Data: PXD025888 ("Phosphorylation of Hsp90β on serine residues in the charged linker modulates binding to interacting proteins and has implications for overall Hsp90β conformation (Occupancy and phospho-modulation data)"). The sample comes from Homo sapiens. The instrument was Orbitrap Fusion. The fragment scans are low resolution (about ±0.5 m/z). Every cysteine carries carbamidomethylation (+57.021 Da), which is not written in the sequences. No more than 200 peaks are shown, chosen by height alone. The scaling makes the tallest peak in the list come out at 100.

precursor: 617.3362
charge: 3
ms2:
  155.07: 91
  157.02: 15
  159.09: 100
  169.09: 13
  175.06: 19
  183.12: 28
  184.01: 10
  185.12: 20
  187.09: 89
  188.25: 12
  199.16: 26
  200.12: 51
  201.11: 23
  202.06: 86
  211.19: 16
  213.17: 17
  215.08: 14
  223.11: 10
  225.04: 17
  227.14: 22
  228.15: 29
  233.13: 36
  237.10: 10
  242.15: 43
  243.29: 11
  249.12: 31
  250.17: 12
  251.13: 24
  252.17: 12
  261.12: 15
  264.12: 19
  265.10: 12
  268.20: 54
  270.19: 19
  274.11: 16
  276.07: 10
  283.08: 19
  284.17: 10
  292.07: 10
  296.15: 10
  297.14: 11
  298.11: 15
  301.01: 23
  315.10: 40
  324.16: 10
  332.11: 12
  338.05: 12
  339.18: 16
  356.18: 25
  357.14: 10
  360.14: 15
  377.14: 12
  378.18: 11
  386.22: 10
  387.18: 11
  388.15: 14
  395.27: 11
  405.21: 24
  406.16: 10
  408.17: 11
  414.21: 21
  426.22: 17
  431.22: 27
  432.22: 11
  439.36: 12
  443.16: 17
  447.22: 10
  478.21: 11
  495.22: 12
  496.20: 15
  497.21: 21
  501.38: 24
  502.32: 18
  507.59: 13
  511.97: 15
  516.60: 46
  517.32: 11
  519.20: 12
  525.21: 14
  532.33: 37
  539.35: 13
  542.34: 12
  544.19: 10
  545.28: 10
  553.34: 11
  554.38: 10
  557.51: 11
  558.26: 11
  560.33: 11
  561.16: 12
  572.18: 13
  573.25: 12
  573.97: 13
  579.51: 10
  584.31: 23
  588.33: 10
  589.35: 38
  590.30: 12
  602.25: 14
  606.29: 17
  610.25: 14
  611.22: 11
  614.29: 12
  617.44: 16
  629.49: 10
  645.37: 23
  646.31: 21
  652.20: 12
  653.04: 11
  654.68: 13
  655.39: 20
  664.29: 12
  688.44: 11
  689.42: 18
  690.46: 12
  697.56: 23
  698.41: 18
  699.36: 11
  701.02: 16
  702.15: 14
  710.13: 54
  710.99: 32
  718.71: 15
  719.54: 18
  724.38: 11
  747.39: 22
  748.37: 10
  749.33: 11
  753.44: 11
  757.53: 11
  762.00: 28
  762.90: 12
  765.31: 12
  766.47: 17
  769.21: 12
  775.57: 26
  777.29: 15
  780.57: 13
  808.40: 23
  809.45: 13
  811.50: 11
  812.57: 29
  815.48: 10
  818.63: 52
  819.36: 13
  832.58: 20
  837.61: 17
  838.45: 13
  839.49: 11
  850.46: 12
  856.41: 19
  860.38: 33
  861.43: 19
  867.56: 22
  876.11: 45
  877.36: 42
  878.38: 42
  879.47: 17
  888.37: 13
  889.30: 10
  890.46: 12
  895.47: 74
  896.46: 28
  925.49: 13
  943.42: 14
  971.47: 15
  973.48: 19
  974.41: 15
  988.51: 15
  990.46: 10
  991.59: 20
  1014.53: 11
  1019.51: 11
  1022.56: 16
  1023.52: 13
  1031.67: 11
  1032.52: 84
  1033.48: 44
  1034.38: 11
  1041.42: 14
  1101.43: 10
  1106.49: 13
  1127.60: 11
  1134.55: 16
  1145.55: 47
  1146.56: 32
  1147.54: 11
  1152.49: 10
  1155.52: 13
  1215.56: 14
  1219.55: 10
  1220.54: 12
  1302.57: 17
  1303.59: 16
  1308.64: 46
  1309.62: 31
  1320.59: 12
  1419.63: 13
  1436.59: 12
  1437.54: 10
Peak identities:
155.07	y1
159.09	a2
169.09	b2-H2O
187.09	b2
268.20	y2
283.08	b3-H2O
414.21	b4
431.22	y3
432.22	y3 M+1
478.21	b8^2
525.21	b5-NH3
532.33	y4
542.34	b5
645.37	y5
710.13	b12^2 or y11-H2O^2
775.57	y12^2
808.40	y6
809.45	y6 M+1
832.58	y13^2
876.11	y14^2
895.47	y7
896.46	y7 M+1
1032.52	y8
1033.48	y8 M+1
1145.55	y9
1146.56	y9 M+1
1308.64	y10
1309.62	y10 M+1
Top candidate: VSNLQYLHSYLTYIK(+8) [99%]
Modified residues: a heavy SILAC label on K15 | Calculated monoisotopic mass: 1848.9865 Da | Intensity explained: 28% | Source protein: Signal recognition particle subunit SRP68 (SRP68, Q9UHB9) | Protein positions: 373-387 | Species: Homo sapiens